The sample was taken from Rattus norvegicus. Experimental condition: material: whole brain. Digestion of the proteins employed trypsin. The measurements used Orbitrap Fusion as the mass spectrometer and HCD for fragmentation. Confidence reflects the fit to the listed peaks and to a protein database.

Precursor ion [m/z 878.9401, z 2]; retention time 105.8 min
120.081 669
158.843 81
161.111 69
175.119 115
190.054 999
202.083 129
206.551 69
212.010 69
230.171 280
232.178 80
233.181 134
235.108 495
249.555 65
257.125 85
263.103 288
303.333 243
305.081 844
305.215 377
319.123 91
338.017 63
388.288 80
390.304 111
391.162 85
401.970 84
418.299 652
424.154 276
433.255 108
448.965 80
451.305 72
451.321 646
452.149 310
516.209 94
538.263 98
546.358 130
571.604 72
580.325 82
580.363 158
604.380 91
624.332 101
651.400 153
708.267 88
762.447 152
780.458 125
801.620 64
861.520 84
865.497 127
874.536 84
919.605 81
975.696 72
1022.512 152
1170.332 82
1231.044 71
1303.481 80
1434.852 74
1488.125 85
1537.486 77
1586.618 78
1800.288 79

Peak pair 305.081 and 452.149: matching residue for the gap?
The step is 147.068; phenylalanine (F) has residue mass 147.068 and matches it.

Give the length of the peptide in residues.
Its length is 12 residues.

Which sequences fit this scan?
[Acetyl]-M[Oxidation]DFQQLADVAEK[TMTpro] - 99%

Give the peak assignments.
120.081,Imm-F
190.054,b1
235.108,internal DF-CO
257.125,internal QQ
263.103,internal DF
305.081,b2
305.215,intact tag
391.162,internal DFQ
424.154,a3
451.321,y1
452.149,b3
516.209,b4-CH4SO
580.363,y2
651.400,y3
708.267,b5
865.497,y5

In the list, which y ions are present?
y1, y2, y3 and y5.

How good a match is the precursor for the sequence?
The error is -1.0 ppm relative to the theoretical m/z of 878.9410.

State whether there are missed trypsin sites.
No missed sites.